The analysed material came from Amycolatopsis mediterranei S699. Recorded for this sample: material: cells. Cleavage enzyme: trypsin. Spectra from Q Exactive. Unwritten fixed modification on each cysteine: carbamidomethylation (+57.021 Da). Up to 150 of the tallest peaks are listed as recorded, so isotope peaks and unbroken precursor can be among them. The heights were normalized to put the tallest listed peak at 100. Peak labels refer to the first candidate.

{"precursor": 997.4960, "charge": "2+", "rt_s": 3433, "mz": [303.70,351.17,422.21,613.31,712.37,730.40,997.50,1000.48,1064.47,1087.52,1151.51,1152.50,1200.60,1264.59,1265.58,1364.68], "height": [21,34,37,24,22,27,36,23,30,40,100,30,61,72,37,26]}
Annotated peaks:
- y3, 351.17
- y4, 422.21
- y10, 1064.47
- y11, 1151.51
- y12, 1264.59
- b8, 730.40
- y10-CH4SO, 1000.48
- y11-CH4SO, 1087.52
- y12-CH4SO, 1200.60
- b7-H2O, 613.31
- b8-H2O, 712.37
- y11 isotope, 1152.50
Peptide candidates:
1. FGLGAGQVISGWDQGVAGM(+15.99)K	fairly high
Modifications: oxidation on M19; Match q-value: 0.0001; From protein: Peptidyl-prolyl cis-trans isomerase (RAM_00300, A0A9R0NQ42); Protein positions: 65-84; Observed mass: 1992.977 Da; Residues the ladder does not order: F1-V8, G11-V16, G18-K20